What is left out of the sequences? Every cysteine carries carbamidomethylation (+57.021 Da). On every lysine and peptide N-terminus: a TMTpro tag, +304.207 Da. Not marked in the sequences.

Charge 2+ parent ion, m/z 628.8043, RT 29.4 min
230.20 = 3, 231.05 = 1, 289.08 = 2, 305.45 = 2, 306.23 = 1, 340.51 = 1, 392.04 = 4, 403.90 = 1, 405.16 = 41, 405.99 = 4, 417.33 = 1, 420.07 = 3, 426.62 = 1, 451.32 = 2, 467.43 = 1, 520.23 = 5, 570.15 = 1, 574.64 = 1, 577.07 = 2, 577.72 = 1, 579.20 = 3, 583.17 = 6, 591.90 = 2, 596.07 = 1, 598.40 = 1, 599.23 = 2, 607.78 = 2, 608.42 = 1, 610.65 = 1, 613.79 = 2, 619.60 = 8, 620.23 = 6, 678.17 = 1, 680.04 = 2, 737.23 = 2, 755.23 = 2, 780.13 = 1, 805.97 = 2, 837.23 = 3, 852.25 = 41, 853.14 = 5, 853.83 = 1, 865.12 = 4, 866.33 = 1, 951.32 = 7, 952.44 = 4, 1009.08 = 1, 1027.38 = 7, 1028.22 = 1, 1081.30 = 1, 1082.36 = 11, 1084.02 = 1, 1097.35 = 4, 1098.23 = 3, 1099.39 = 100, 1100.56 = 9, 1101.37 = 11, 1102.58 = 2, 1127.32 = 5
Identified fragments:
405.16	y3
865.12	y7
392.04	b1
852.25	b5
951.32	b6
1082.36	b7
619.60	precursor-H2O++
405.99	y3 isotope
853.14	b5 isotope
952.44	b6 isotope
Interpretation: SQCGDVMR
Match probability: 99%
Modifications: only the fixed ones
Elemental formula: C43[13C]7H86N14[15N]2O17S2
Calculated monoisotopic mass: 1255.5974 Da
Bond coverage: 4 of 7
Observed mass: 1255.594 Da
Order not fixed by the main ion series: Q2-D5

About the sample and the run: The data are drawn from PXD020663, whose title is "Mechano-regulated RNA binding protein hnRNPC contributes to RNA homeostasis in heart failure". organism=Homo sapiens. Enzyme: trypsin. Measured on Orbitrap Fusion Lumos (CID). Fragment m/z values are accurate only to about 0.5.